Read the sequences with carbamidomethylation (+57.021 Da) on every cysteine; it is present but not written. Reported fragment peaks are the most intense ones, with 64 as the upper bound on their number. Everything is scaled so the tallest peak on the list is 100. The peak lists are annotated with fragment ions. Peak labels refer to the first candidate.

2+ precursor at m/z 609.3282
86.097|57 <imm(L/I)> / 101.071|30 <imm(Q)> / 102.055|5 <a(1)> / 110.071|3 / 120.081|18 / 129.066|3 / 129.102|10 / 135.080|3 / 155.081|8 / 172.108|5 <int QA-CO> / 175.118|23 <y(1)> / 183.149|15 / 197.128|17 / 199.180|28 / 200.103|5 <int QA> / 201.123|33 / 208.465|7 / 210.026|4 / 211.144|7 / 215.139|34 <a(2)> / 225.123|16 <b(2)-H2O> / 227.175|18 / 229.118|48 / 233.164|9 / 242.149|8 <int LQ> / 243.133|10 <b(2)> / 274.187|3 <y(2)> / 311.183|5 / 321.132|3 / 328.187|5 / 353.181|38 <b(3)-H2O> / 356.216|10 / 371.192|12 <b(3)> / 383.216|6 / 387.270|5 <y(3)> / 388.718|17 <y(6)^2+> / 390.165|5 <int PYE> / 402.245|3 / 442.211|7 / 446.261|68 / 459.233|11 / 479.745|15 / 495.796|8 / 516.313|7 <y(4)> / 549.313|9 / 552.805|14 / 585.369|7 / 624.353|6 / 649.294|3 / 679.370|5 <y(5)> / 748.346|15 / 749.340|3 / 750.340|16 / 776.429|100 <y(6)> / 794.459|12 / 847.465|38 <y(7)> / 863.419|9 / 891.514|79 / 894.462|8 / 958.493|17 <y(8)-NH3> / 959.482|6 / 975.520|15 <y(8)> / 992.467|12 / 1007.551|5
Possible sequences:
* ELQAPYELVR | 99%
Intensity explained: 44% | Cleavages seen: 8 of 9 | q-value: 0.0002 | Protein's organism: Amycolatopsis mediterranei | Observed mass: 1216.642 Da

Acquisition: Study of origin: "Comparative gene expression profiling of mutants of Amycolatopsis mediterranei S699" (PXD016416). Source organism: Amycolatopsis mediterranei S699. The sample: material: cells. The proteins had been digested by trypsin. The instrument was Q Exactive.